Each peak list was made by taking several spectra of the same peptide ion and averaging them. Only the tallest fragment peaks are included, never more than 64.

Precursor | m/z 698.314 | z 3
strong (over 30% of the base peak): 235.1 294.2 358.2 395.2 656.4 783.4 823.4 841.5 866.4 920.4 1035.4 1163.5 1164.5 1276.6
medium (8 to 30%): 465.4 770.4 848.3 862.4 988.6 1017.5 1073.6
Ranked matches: {"C(+57.02)FSGIDHIENPDEDGIFK": 0.90}
Mods: carbamidomethylation on C1
Chemical formula: C91H133N23O32S
Bonds covered: 6 of 17
Source protein: Cytoplasmic alpha-amylase (amyA, P26612)
Location: 159-176
Order not fixed by the main ion series: C1-S3, G4-H7, E9-N10, D12-I16, F17-K18
Fragment assignments:
y2+	294.2
b3+	395.2
y7+	823.4
y8+	920.4
y9-NH3+	1017.5
y10+	1163.5
y10+ isotope	1164.5
y11+	1276.6

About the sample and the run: The material is from Escherichia coli. The data were collected using HCD fragmentation. The fragment scans are low resolution (about ±0.5 m/z).